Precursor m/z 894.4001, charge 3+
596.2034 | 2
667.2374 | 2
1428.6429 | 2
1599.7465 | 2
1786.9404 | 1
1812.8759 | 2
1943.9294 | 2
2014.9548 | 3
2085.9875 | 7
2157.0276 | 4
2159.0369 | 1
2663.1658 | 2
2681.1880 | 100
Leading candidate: YDDMAAAMK(+86.04)AVTEQGHELSNEER - possible
Neutral mass: 2680.178 Da
Matched peaks: b5 at 596.20, b6 at 667.24, y12 at 1428.64, y15 at 1812.88, y16 at 1943.93, y17 at 2014.95, y18 at 2085.99, y19 at 2157.03, parent at 2681.19

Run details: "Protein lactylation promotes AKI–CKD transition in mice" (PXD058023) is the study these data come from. The sample material stems from Mus musculus. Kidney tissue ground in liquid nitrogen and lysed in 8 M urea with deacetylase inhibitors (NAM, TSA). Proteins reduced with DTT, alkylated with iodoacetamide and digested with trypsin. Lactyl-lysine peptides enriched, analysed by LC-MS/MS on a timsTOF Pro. Sample conditions: material: kidney. Cleavage enzyme: trypsin. The spectra were recorded on timsTOF Pro. Where isotope peaks gave a fragment's charge, it was converted to its singly charged m/z.